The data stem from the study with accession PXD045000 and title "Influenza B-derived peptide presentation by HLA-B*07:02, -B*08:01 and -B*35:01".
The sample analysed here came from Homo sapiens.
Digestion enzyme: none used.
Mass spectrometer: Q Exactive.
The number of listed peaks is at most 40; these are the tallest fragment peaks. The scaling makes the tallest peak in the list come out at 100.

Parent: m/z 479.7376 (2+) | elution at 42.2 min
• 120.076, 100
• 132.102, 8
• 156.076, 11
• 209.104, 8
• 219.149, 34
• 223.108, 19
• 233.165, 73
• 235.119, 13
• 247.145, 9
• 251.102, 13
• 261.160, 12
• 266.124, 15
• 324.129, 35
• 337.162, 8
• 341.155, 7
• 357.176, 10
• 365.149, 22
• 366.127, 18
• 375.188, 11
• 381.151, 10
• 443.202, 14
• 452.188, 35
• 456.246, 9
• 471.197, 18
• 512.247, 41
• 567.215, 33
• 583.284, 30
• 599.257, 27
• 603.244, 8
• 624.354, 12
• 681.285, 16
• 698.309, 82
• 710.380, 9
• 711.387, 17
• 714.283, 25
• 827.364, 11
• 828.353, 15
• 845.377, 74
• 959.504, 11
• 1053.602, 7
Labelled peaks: 132.102 = y1, 375.188 = y3, 512.247 = y4, 583.284 = y5, 698.309 = y6, 845.377 = y7, 261.160 = b2, 827.364 = b7, 357.176 = y3-H2O, 681.285 = y6-NH3, 828.353 = y7-NH3, 233.165 = a2, 209.104 = int. AH, 266.124 = int. HQ, 324.129 = int. DAH, 337.162 = int. AHQ, 381.151 = int. HQD, 452.188 = int. DAHQ, 471.197 = int. FDAH
Peptide: LFDAHQDL
Confidence in the match: 0.99
Modifications: none; Formula: C43H63N11O14; Precursor mass error: +5.3 ppm; Share of listed intensity explained: 55%; Bond coverage: 6 of 7; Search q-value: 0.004; From protein: ATP-binding cassette sub-family C member 4 (ABCC4, O15439); Position in protein: 926-933; Protein's organism: Homo sapiens; Order taken from the database: Q6-D7